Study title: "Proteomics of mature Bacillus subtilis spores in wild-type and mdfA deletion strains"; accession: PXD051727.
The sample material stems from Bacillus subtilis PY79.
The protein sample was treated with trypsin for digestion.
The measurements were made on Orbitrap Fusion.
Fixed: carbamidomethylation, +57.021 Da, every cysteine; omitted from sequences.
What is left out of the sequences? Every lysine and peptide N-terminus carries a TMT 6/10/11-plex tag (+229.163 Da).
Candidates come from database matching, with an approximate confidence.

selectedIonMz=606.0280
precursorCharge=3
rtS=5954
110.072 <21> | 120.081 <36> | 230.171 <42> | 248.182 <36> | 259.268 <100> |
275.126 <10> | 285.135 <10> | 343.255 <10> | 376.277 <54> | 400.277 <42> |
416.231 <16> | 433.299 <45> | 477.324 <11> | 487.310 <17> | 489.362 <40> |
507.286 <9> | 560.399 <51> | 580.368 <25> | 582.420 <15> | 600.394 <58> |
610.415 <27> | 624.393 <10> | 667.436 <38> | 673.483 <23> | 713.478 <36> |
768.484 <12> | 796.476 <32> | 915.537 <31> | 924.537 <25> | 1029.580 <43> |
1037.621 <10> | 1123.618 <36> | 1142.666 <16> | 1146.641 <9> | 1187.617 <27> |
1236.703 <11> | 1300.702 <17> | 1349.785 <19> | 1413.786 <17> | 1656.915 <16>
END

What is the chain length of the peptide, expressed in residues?
Residues: 14.

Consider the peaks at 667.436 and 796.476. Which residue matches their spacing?
The step is 129.040; glutamate (E) has residue mass 129.043 and matches it.

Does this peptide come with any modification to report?
None.

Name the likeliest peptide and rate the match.
1. IGPLGEQLILHHFL | 0.99

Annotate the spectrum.
110.072 = Imm-H, 120.081 = Imm-F, 230.171 = whole tag, 343.255 = b1+, 400.277 = b2+, 416.231 = y3+, 582.420 = a4+, 610.415 = b4+, 667.436 = b5+, 768.484 = a6+, 796.476 = b6+, 924.537 = b7+, 1037.621 = b8+
Likely also present: SIGLISDNLLALK/3 at m/z 605.72, with 376.277 = y1+, 487.310 = b3+, 489.362 = y2+, 560.399 = y3+, 600.394 = b4+, 673.483 = y4+, 713.478 = b5+, 915.537 = b7+, 1029.580 = b8+, 1142.666 = b9+